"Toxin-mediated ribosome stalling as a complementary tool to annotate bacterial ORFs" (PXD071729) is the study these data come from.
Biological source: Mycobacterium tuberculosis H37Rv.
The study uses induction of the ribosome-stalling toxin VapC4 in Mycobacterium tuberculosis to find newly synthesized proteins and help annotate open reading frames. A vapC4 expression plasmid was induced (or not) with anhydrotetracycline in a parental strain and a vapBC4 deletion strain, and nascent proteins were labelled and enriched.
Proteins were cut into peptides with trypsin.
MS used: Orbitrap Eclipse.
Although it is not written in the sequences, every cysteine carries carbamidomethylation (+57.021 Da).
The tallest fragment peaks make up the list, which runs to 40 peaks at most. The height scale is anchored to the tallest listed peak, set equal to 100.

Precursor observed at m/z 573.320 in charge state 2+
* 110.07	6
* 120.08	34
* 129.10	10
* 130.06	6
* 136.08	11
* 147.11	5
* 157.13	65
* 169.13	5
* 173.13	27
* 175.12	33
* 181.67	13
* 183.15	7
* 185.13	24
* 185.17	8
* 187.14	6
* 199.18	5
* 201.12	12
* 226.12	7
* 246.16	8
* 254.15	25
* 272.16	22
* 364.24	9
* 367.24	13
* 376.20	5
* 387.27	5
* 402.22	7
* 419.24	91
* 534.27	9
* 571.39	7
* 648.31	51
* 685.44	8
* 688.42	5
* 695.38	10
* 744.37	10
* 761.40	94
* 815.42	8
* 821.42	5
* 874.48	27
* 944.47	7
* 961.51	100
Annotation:
  120.08 F immonium
  157.13 a2
  173.13 internal LS-CO
  175.12 y1
  185.13 b2
  201.12 internal LS
  254.15 b3-H2O
  272.16 b3
  367.24 b4-H2O
  402.22 y3-NH3
  419.24 y3
  534.27 y4
  648.31 y5
  744.37 y6-NH3
  761.40 y6
  874.48 y7
  961.51 y8
Putative peptide: ALSILNDPFR
How sure: 0.99
Molecular formula: C52H84N14O15
Intensity explained: 80%
Cleavages seen: 7 of 9
Source protein: Possible lipoprotein peptidase LpqM (lpqM, P96265)
Organism: Mycobacterium tuberculosis
Precursor neutral mass: 1144.625 Da
Residues whose order the peaks leave open: A1-L2, P8-F9